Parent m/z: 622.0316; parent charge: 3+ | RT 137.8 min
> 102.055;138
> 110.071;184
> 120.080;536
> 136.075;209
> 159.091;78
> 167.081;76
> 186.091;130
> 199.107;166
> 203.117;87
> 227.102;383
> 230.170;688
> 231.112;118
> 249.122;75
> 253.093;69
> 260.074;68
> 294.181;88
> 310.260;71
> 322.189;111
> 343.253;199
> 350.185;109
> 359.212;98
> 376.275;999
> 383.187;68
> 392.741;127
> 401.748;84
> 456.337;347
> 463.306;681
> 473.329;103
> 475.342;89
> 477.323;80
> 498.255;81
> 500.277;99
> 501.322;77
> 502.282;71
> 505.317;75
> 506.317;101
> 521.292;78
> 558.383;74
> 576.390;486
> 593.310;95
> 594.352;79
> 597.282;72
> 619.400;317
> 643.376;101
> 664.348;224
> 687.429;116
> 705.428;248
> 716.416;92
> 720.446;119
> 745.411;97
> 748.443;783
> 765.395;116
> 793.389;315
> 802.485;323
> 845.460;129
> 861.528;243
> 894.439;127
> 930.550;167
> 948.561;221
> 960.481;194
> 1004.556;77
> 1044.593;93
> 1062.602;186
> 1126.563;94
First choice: [TMT6plex]-LLYELSNPEISK[TMT6plex]
Certainty: confident
Modified residues: a TMT 6/10/11-plex tag on the N-terminus and a TMT 6/10/11-plex tag on K12 | Precursor mass error: -1.6 ppm | Bonds covered: 11 of 11 | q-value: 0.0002 | Protein match: RAVE complex protein Rav1 C-terminal domain-containing protein (DMXL1, A0ABI7Z272) | Residues: 782-793 | Taxon: Felis catus | Precursor neutral mass: 1863.073 Da
Peaks accounted for: 102.055 -> imm E | 136.075 -> imm Y | 199.107 -> internal-PE-CO | 227.102 -> internal-PE | 230.170 -> intact tag | 343.253 -> b1 | 376.275 -> y1 | 392.741 -> y5-H2O++ | 401.748 -> y5++ | 456.337 -> b2 | 463.306 -> y2 | 502.282 -> y7++ | 558.383 -> y3-H2O | 576.390 -> y3 | 619.400 -> b3 | 687.429 -> y4-H2O | 705.428 -> y4 | 720.446 -> a4 | 748.443 -> b4 | 802.485 -> y5 | 861.528 -> b5 | 930.550 -> b6-H2O | 948.561 -> b6 | 1044.593 -> b7-H2O | 1062.602 -> b7

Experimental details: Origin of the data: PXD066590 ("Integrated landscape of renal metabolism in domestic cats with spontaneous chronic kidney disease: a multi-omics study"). Organism(s): Felis catus. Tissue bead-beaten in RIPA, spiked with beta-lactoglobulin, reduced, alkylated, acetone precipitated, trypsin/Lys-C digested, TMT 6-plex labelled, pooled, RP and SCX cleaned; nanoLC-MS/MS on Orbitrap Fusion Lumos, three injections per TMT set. Sample details: material: kidney cortex. The peptides come from proteins digested with trypsin. The peptides were measured on Orbitrap Fusion Lumos.